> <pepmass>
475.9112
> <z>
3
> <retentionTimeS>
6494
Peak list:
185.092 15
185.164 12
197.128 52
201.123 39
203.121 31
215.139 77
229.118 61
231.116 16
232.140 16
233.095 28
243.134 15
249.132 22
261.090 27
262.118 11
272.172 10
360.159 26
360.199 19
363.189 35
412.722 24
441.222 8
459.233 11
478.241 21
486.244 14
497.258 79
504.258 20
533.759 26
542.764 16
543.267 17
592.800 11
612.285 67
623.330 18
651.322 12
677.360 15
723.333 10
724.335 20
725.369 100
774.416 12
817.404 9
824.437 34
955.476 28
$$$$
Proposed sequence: EIVEMVLDHQGR (prob. 99%)
Mods: none | Mass error: +2.5 ppm | Share of listed intensity explained: 73% | Bonds covered: 9 of 11 | Protein's organism: Chlorobaculum tepidum | Order not shown by the fragments: E1-I2, G11-R12
Peak assignments: internal-VE-CO = 201.123, internal-MV-CO = 203.121, a2 = 215.139, internal-VE = 229.118, internal-MV = 231.116, y2 = 232.140, internal-EM-CO = 233.095, b2 = 243.134, y4(2+) = 249.132, internal-EM = 261.090, internal-VEM = 360.159, y3 = 360.199, y6(2+) = 363.189, y7(2+) = 412.722, y8(2+) = 478.241, y4 = 497.258, y9(2+) = 542.764, y9(2+) isotope = 543.267, y5 = 612.285, y6 = 725.369, y7 = 824.437, y8 = 955.476

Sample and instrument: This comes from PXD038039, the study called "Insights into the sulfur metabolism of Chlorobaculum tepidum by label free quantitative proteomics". The sample analysed here came from Chlorobaculum tepidum TLS. Conditions of this sample: material: whole cell lysate; time: 40 hours post incubation. Digestion protease: trypsin. Precursor fragmentation: HCD.